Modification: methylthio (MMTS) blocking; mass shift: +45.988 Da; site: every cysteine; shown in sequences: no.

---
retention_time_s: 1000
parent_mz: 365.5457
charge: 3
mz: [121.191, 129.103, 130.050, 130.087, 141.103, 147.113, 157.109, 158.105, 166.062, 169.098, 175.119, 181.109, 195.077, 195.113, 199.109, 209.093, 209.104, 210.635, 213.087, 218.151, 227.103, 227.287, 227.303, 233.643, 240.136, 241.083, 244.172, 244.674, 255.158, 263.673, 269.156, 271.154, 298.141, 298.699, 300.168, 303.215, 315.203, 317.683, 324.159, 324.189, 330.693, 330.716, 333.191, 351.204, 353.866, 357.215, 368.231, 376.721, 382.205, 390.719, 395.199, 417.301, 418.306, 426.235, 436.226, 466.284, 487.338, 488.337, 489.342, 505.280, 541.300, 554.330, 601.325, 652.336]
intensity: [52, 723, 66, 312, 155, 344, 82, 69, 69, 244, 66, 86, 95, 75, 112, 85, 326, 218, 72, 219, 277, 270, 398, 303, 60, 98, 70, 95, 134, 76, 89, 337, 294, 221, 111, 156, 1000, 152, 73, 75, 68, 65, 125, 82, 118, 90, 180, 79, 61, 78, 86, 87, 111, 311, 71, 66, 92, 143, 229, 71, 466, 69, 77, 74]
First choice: KKPAEPEPAK
Reliability: 98%
Mods: none
Calculated mass: 1093.6132 Da
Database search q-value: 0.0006
Measured neutral mass: 1093.615 Da
Residues whose order the peaks leave open: P3-E5, P6-E7
Annotation: b2^2 (129.10), y1-NH3 (130.09), internal-PA-CO (141.10), y1 (147.11), y3^2 (158.11), internal-PA (169.10), internal-EP-CO (199.11), internal-EP-H2O (209.09), y2 (218.15), internal-EP (227.10), b5-NH3^2 (269.16), y5^2 (271.15), internal-PAE (298.14), y3 (315.20), b6-NH3^2 (317.68), internal-PEP (324.16), b7-NH3^2 (382.21), b7^2 (390.72), y4-H2O (426.24), y5 (541.30), b5 (554.33), y6-H2O (652.34)

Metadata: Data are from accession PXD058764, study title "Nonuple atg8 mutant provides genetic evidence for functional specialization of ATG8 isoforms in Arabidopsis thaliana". The sample comes from Arabidopsis thaliana. The sample: strain: Col-0; material: seedlings, 7-day-old; extract: streptavidin pull-down of biotinylated proteins, on-bead trypsin digest. Enzyme: trypsin. Instrument: Orbitrap Exploris 480 (fragmentation by HCD).